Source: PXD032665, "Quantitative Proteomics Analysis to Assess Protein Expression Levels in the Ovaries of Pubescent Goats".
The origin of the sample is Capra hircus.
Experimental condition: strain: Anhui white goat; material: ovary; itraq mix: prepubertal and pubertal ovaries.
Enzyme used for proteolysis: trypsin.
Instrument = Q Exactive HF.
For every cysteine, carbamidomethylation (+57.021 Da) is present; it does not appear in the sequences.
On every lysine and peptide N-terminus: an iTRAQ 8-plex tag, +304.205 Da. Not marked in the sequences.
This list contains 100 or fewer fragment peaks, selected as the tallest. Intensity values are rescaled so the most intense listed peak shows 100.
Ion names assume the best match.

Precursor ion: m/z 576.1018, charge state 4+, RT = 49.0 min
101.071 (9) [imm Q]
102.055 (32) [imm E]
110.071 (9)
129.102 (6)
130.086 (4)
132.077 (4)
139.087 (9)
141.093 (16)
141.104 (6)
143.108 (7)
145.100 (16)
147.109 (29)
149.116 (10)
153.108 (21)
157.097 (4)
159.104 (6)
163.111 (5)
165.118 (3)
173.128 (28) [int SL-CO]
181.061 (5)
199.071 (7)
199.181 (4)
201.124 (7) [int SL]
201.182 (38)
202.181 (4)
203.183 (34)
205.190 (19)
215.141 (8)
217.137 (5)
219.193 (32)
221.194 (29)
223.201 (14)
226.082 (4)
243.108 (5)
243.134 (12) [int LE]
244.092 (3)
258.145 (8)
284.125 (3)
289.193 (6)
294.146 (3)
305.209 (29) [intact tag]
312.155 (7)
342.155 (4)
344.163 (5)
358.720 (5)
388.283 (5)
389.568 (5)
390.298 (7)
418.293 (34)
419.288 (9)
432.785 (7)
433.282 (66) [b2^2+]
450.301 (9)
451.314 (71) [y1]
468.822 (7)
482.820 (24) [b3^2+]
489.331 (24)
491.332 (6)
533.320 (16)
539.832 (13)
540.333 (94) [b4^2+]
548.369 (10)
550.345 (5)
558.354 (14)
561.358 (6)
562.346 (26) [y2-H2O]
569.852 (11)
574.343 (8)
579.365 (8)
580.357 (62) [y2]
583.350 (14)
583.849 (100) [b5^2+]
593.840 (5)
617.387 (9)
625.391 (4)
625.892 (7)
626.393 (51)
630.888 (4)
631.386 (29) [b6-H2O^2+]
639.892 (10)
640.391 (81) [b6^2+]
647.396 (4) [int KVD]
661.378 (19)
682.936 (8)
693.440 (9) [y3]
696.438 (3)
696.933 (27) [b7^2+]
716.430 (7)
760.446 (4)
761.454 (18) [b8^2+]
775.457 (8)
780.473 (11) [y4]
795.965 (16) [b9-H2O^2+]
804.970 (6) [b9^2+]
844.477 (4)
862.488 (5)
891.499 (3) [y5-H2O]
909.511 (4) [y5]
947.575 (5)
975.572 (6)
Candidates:
1) QKVDSLLESLEK (prob. 99%)
Mods: only the fixed ones
Calculated mass: 2300.3719 Da
Precursor mass error: +2.7 ppm
Share of listed intensity explained: 50%
Stretches of unproven order: Q1-K2